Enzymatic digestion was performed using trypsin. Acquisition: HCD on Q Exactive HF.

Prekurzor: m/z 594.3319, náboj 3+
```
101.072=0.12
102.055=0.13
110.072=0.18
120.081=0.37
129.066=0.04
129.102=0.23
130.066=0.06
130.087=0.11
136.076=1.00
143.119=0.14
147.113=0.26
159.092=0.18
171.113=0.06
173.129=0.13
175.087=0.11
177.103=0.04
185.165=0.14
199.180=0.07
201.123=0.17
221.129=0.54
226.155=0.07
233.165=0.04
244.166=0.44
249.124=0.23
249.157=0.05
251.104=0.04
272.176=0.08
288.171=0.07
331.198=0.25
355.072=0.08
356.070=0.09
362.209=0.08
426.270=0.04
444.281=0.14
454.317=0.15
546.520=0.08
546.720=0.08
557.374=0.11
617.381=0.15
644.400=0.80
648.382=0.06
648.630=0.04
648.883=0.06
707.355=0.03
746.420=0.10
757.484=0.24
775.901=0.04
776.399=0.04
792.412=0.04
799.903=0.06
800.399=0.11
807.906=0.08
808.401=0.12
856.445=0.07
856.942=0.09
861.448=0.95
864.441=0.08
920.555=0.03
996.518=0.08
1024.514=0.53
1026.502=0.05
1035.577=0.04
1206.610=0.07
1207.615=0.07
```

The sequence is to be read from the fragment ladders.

Precursor at m/z 594.3319 and 3+, hence neutral mass 1779.974 Da.

y series (read from the C-terminus; start 19.018, water plus a proton):
y1 147.113: +128.095 = K
y2 244.166: +97.053 = P
y3 331.198: +87.032 = S
y4 444.281: +113.083 = L/I
y5 557.374: +113.093 = L/I
y6 644.400: +87.026 = S
y7 757.484: +113.084 = L/I
y8 920.555: +163.071 = Y
y9 1035.577: +115.022 = D
What is left from the last y ion to MH+: 745.40 = a gap (residues unknown)

b fragments, read from the N-terminus, starting with one proton (1.007):
b? 454.317: +453.310 = a gap (residues unknown)
b? 617.381: +163.064 = Y
b? 746.420: +129.039 = E
b? 861.448: +115.028 = D
b? 1024.514: +163.066 = Y

Together the steps give <gap 453.310>YEDYLSLLSPK, with each open stretch written as its mass. Any L could be I.

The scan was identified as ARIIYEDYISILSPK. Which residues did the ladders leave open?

ARII weighs 453.306, for the gap of 453.310.
Its calculated mass is 1779.977 Da, and the precursor gives 1779.974.

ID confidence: 99%
Peaks accounted for: 102.055 (imm. E) | 129.102 (y1-H2O) | 130.087 (y1-NH3) | 136.076 (imm. Y) | 147.113 (y1) | 173.129 (internal IS-CO) | 201.123 (internal IS) | 226.155 (y2-H2O) | 244.166 (y2) | 331.198 (y3) | 426.270 (y4-H2O) | 444.281 (y4) | 454.317 (b4) | 557.374 (y5) | 617.381 (b5) | 644.400 (y6) | 746.420 (b6) | 757.484 (y7) | 861.448 (b7) | 920.555 (y8) | 996.518 (a8) | 1024.514 (b8) | 1035.577 (y9) | 1206.610 (b10-H2O) | 1207.615 (b10-NH3)